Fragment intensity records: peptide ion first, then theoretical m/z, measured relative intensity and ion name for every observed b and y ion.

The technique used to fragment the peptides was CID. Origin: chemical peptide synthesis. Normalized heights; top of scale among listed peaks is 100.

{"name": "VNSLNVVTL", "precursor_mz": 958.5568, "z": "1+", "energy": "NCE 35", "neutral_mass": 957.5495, "data": [[414.235, 7, "b4"], [528.278, 16, "b5"], [545.329, 5, "y5"], [627.346, 49, "b6"], [658.413, 2, "y6"], [726.414, 100, "b7"], [745.445, 2, "y7"], [827.462, 30, "b8"], [859.488, 2, "y8"]]}

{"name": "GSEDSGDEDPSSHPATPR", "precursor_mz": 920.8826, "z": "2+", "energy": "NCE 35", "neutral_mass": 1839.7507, "data": [[272.172, 3, "y2"], [373.219, 3, "y3"], [389.130, 1, "b4"], [444.257, 1, "y4"], [475.246, 2, "y9++"], [476.162, 2, "b5"], [541.309, 50, "y5"], [597.281, 1, "y11++"], [648.211, 5, "b7"], [654.794, 1, "y12++"], [678.368, 11, "y6"], [683.305, 2, "y13++"], [726.821, 20, "y14++"], [765.400, 4, "y7"], [777.253, 3, "b8"], [784.335, 5, "y15++"], [848.856, 2, "y16++"], [852.432, 2, "y8"], [892.280, 33, "b9"], [949.485, 100, "y9"], [1064.512, 10, "y10"], [1076.365, 1, "b11"], [1163.397, 4, "b12"], [1193.555, 12, "y11"], [1300.456, 35, "b13"], [1308.582, 1, "y12"], [1365.603, 2, "y13"], [1468.546, 4, "b15"], [1569.594, 5, "b16"]]}

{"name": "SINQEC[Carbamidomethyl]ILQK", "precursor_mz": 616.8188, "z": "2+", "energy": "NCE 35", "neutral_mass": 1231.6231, "data": [[201.123, 3, "b2"], [275.171, 7, "y2"], [315.166, 3, "b3"], [388.255, 16, "y3"], [443.225, 4, "b4"], [501.340, 6, "y4"], [516.761, 100, "y8++"], [572.267, 10, "b5"], [573.303, 4, "y9++"], [661.370, 23, "y5"], [732.298, 3, "b6"], [790.413, 25, "y6"], [845.382, 7, "b7"], [918.471, 13, "y7"], [958.466, 5, "b8"], [1032.514, 30, "y8"], [1086.525, 13, "b9"]]}

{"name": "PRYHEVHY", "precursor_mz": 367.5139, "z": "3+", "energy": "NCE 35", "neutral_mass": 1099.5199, "data": [[182.081, 32, "y1"], [209.116, 2, "b3++"], [254.161, 4, "b2"], [277.645, 24, "b4++"], [319.140, 6, "y2"], [342.167, 13, "b5++"], [342.659, 8, "y5++"], [391.701, 12, "b6++"], [417.224, 1, "b3"], [418.208, 7, "y3"], [424.190, 4, "y6++"], [460.230, 100, "b7++"], [502.241, 5, "y7++"], [547.251, 16, "y4"], [554.283, 6, "b4"], [683.326, 5, "b5"], [684.310, 3, "y5"], [782.394, 23, "b6"]]}

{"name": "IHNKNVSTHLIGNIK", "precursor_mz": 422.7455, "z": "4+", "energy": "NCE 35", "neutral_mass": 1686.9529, "data": [[147.113, 2, "y1"], [247.148, 2, "b4++"], [251.150, 19, "b2"], [272.676, 2, "y5++"], [304.169, 4, "b5++"], [329.218, 17, "y6++"], [344.518, 7, "b9+++"], [353.703, 9, "b6++"], [361.217, 1, "y10+++"], [365.193, 4, "b3"], [374.240, 2, "y3"], [382.212, 10, "b10+++"], [397.748, 7, "y7++"], [399.231, 5, "y11+++"], [431.261, 28, "y4"], [438.914, 4, "b12+++"], [441.930, 2, "y12+++"], [448.272, 5, "y8++"], [476.928, 7, "b13+++"], [479.944, 74, "y13+++"], [491.788, 51, "y9++"], [493.288, 12, "b4"], [514.623, 1, "b14+++"], [516.273, 61, "b9++"], [525.630, 100, "y14+++"], [541.322, 13, "y10++"], [544.345, 32, "y5"], [572.815, 16, "b10++"], [598.343, 11, "y11++"], [657.429, 8, "y6"], [662.391, 2, "y12++"], [706.399, 4, "b6"], [714.889, 16, "b13++"], [719.412, 2, "y13++"]]}

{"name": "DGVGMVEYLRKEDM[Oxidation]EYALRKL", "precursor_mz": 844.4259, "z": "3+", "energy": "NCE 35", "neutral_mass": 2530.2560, "data": [[260.197, 2, "y2"], [272.124, 5, "b3"], [329.146, 5, "b4"], [416.298, 5, "y3"], [460.186, 7, "b5"], [520.284, 14, "y8++"], [529.382, 7, "y4"], [559.254, 7, "b6"], [577.797, 2, "y9++"], [600.419, 14, "y5"], [624.824, 2, "b11++"], [642.319, 9, "y10++"], [688.297, 7, "b7"], [689.345, 21, "b12++"], [706.366, 5, "y11++"], [746.859, 47, "b13++"], [763.482, 26, "y6"], [784.417, 47, "y12++"], [820.376, 5, "b14++"], [884.898, 9, "b15++"], [892.525, 9, "y7"], [922.490, 40, "y14++"], [964.444, 2, "b9"], [966.429, 5, "b16++"], [987.012, 74, "y15++"], [1001.948, 5, "b17++"], [1036.546, 81, "y16++"], [1039.560, 42, "y8"], [1058.490, 5, "b18++"], [1102.066, 5, "y17++"], [1120.546, 7, "b10"], [1130.577, 100, "y18++"], [1136.541, 12, "b19++"], [1154.587, 7, "y9"], [1248.641, 2, "b11"], [1283.630, 2, "y10"], [1492.710, 2, "b13"]]}

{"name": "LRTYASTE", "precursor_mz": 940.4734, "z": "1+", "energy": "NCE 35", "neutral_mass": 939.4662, "data": [[270.192, 4, "b2"], [336.140, 21, "y3"], [371.240, 14, "b3"], [534.303, 14, "b4"], [570.241, 16, "y5"], [605.341, 22, "b5"], [671.288, 6, "y6"], [692.373, 19, "b6"], [793.420, 100, "b7"], [827.389, 17, "y7"]]}

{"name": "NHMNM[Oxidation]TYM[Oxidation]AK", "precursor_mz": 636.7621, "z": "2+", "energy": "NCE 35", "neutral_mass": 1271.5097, "data": [[218.150, 5, "y2"], [252.109, 42, "b2"], [365.185, 15, "y3"], [383.150, 27, "b3"], [497.193, 8, "b4"], [511.211, 2, "y8++"], [528.249, 11, "y4"], [579.741, 50, "y9++"], [629.296, 26, "y5"], [644.228, 3, "b5"], [745.276, 3, "b6"], [776.332, 9, "y6"], [890.375, 68, "y7"], [908.339, 8, "b7"], [1021.415, 100, "y8"], [1055.374, 11, "b8"], [1126.411, 12, "b9"]]}

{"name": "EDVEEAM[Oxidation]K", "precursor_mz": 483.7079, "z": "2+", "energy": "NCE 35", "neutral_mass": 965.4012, "data": [[147.113, 9, "y1"], [245.077, 6, "b2"], [294.148, 14, "y2"], [312.139, 3, "y5++"], [344.145, 6, "b3"], [361.673, 22, "y6++"], [365.185, 50, "y3"], [419.187, 4, "y7++"], [473.188, 4, "b4"], [494.228, 100, "y4"], [602.230, 2, "b5"], [623.271, 69, "y5"], [673.268, 2, "b6"], [722.339, 13, "y6"], [820.303, 7, "b7"], [837.366, 6, "y7"]]}

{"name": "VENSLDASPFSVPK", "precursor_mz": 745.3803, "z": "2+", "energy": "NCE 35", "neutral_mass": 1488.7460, "data": [[229.118, 2, "b2"], [244.166, 24, "y2"], [343.234, 7, "y3"], [430.266, 10, "y4"], [543.277, 19, "b5"], [577.334, 2, "y5"], [631.325, 11, "y12++"], [658.304, 15, "b6"], [674.387, 42, "y6"], [695.846, 3, "y13++"], [729.341, 12, "b7"], [761.419, 54, "y7"], [816.373, 11, "b8"], [832.456, 30, "y8"], [947.483, 100, "y9"], [1060.567, 24, "y10"], [1147.599, 16, "y11"], [1246.595, 48, "b12"], [1261.642, 13, "y12"]]}

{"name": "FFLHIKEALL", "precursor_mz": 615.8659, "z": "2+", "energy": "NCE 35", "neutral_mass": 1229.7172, "data": [[245.186, 6, "y2"], [295.144, 14, "b2"], [393.737, 2, "b6++"], [408.228, 2, "b3"], [412.255, 9, "y7++"], [445.266, 2, "y4"], [458.258, 3, "b7++"], [468.797, 19, "y8++"], [493.777, 10, "b8++"], [542.332, 7, "y9++"], [545.287, 13, "b4"], [550.319, 100, "b9++"], [573.361, 18, "y5"], [658.371, 25, "b5"], [686.445, 17, "y6"], [786.466, 5, "b6"], [823.504, 24, "y7"], [915.509, 3, "b7"], [936.588, 9, "y8"], [986.546, 13, "b8"], [1099.630, 6, "b9"]]}

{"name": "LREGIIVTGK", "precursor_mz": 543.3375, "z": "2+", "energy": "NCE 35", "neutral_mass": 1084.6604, "data": [[204.134, 28, "y2"], [270.192, 6, "b2"], [305.182, 57, "y3"], [391.250, 1, "b7++"], [399.235, 4, "b3"], [404.250, 25, "y4"], [441.774, 5, "b8++"], [456.257, 4, "b4"], [470.285, 3, "b9++"], [486.795, 7, "y9++"], [517.334, 14, "y5"], [569.341, 19, "b5"], [630.419, 1, "y6"], [682.425, 54, "b6"], [687.440, 6, "y7"], [781.493, 100, "b7"], [816.483, 12, "y8"], [882.541, 41, "b8"], [939.562, 31, "b9"]]}

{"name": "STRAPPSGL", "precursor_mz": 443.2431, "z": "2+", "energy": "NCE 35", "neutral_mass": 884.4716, "data": [[132.102, 7, "y1"], [189.087, 42, "b2"], [257.143, 5, "b5++"], [276.155, 3, "y3"], [305.669, 20, "b6++"], [345.188, 32, "b3"], [349.185, 10, "b7++"], [373.208, 25, "y4"], [377.696, 70, "b8++"], [399.727, 3, "y8++"], [416.225, 78, "b4"], [470.261, 68, "y5"], [513.278, 27, "b5"], [541.298, 30, "y6"], [610.331, 7, "b6"], [697.399, 100, "y7"], [754.384, 47, "b8"]]}